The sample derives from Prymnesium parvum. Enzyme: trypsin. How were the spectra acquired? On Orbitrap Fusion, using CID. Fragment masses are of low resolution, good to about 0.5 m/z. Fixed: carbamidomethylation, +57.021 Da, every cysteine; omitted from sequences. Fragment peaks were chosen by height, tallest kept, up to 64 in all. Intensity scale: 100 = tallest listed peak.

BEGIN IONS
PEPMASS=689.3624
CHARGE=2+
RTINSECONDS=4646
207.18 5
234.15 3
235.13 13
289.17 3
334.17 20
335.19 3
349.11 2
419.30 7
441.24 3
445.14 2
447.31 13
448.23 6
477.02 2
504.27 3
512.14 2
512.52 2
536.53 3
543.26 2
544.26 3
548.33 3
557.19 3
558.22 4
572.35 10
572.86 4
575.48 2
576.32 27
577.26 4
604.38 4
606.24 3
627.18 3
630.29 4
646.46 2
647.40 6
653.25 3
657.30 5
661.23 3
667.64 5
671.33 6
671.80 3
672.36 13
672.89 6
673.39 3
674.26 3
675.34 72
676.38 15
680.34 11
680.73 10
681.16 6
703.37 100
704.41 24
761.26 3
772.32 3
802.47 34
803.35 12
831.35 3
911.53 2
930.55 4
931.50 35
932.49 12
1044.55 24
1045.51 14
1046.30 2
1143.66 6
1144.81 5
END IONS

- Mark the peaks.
  y_7 703.37, b_6 675.34, y_9 931.50, y_8 802.47, b_5 576.32, y_7 13C 704.41, y_10 1044.55, b_3 334.17, b_6 13C 676.38, y_10 13C 1045.51, b_2 235.13, b_4 447.31, y_8 13C 803.35, y_9 13C 932.49, precursor-H2O²⁺ 680.34, y_11²⁺ 572.35, a_4 419.30, y_11 1143.66, y_4 448.23, a_6 647.40, y_11 13C 1144.81, a_2 207.18, b_6-H2O 657.30, b_5 13C 577.26, b_9 930.55, b_5-H2O 558.22, a_5 548.33, y_6 606.24, y_2 234.15, y_3 349.11

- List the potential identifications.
  YAVLEVPGTVDSK (confidence 99%)

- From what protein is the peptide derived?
  Alanine--tRNA ligase (AB1Y20_019130, A0AB34JQC2), residues 856 to 868.

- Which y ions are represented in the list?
  y2, y3, y4, y6, y7, y8, y9, y10 and y11.